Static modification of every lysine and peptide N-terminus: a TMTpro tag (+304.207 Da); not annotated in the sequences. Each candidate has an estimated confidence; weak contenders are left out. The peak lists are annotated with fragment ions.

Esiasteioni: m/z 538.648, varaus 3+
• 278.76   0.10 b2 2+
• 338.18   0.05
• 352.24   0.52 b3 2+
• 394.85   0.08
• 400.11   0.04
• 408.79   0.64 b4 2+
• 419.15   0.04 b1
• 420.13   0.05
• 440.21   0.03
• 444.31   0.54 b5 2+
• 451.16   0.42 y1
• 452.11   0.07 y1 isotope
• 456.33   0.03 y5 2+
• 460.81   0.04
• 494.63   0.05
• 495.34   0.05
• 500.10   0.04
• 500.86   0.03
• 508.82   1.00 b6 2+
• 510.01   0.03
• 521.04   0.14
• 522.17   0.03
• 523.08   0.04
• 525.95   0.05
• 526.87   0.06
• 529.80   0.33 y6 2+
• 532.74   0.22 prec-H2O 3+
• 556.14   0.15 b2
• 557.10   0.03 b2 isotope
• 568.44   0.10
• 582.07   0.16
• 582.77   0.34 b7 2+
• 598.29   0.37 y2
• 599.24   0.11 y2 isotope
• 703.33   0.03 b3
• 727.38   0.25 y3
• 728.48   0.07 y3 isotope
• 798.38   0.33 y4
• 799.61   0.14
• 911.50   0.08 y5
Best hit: NHFIAEFK [99%]
Elemental formula: C64[13C]14H118N14[15N]4O18
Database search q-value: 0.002
Source protein: Heat shock cognate 71 kDa protein (HSPA8, P11142)
Position in protein: 239-246
Protein's organism: Homo sapiens
Measured neutral mass: 1612.922 Da
Specificity: one end was not made by the enzyme

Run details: Material from Homo sapiens was analysed. Conditions of this sample: strain: THP-1; material: cells, anti-FLAG immunoprecipitate; treatment: anti-FLAG pull-down; mixed bait: parental, FLAG-KANSL2, FLAG-KANSL3, FLAG-KAT8. Protein cleavage by trypsin. Fragmentation: CID; instrument: Orbitrap Fusion Lumos. Fragment m/z values are accurate only to about 0.5.